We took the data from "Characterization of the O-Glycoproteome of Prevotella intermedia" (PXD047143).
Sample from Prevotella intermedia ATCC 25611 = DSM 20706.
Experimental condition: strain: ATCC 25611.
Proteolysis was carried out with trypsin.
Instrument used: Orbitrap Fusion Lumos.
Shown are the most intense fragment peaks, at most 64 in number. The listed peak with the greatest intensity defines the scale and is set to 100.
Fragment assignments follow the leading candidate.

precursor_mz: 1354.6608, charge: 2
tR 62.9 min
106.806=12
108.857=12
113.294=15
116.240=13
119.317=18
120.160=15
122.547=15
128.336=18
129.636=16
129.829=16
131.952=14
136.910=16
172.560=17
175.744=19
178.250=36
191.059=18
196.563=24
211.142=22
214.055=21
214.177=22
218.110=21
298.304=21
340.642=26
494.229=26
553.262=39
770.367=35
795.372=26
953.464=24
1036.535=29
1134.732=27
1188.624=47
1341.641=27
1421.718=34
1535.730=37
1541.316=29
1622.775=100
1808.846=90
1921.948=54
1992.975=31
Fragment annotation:
1188.624	y11+
1535.730	y14+ +DTM
1622.775	y15+ +S
1808.846	y16+ +W
1921.948	y17+ +L
1992.975	y18+ +A
770.367	b8-NH3+
Sequence: QSSITAQALWSDTMSQVEETLGGLR
Confidence: 45%
Not ruled out: QSSITAQAIWSDTMSQVEETLGGLR 45%
Observed mass: 2707.307 Da